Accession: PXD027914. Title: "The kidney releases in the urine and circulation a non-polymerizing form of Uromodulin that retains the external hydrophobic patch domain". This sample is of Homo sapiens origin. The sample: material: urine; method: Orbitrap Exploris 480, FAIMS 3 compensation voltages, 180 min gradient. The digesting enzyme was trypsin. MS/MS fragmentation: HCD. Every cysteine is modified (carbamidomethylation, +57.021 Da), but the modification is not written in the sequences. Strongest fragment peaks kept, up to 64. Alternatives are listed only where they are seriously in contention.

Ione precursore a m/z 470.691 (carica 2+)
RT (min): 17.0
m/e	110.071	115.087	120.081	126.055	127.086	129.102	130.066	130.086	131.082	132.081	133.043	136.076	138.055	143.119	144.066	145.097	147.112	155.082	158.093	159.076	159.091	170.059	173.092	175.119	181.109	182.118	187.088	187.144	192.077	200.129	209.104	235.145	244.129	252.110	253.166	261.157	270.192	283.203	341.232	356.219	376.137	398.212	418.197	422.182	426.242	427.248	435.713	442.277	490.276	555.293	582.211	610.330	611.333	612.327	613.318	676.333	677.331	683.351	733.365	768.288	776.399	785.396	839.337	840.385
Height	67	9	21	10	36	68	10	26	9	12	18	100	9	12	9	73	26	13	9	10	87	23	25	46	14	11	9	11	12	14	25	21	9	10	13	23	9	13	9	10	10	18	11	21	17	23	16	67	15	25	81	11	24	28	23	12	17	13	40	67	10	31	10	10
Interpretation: TAWCSCR [98%]
Modified residues: only the fixed ones | Intensity explained: 30% | Species: Homo sapiens | Neutral mass: 939.367 Da | Order taken from the database: S5-C6
Fragment ions: 159.091 is imm W | 582.211 is y4 | 145.097 is a2 | 768.288 is y5 | 175.119 is y1 | 173.092 is b2 | 422.182 is y3 | 133.043 is imm C(cam) | 155.082 is b2-H2O | 376.137 is y5-NH3++ | 839.337 is y6 | 158.093 is y1-NH3